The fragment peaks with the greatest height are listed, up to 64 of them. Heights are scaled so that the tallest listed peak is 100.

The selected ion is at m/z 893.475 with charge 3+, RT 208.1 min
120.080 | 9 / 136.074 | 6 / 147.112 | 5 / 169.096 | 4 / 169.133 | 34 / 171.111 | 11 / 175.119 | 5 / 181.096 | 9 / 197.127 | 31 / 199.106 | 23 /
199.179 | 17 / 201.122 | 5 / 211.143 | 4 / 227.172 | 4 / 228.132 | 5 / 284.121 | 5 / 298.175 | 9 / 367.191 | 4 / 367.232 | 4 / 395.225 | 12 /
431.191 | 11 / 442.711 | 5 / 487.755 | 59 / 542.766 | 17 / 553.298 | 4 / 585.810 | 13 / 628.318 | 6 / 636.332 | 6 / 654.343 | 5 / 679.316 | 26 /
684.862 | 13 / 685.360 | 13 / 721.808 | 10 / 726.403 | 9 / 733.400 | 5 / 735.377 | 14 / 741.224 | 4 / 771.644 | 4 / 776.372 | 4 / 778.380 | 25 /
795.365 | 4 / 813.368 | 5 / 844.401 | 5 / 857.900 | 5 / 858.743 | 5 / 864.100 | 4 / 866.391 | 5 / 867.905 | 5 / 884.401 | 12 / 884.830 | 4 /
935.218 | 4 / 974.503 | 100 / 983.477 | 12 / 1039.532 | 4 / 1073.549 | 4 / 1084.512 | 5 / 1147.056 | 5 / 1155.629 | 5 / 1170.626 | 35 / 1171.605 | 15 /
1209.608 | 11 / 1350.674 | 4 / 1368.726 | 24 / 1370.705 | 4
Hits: {"LLPTMTPDGLAVTPTPVPVVGSQMTR": "fairly confident"}
Elemental formula: C118H200N30O36S2 | Calculated monoisotopic mass: 2677.4183 Da | Share of listed intensity explained: 69% | Organism: Homo sapiens | Observed mass: 2677.403 Da
Interpreted peaks: 169.133 is internal PV-CO; 171.111 is internal GL; 175.119 is y1; 181.096 is internal PT-H2O; 197.127 is internal PV; 199.106 is internal PT; 199.179 is a2; 201.122 is internal VT; 211.143 is internal LP; 227.172 is b2; 298.175 is internal VTP; 395.225 is internal PTPV; 431.191 is internal PTMT; 487.755 is y9++; 553.298 is internal PDGLAV; 585.810 is y11++; 636.332 is y12++; 679.316 is y6; 684.862 is y13++; 685.360 is y13++ isotope; 735.377 is y14++; 778.380 is y7; 974.503 is y9; 1039.532 is b10; 1073.549 is y10; 1170.626 is y11; 1368.726 is y13

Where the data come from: The biological source of the sample is Homo sapiens. Fragmented using HCD.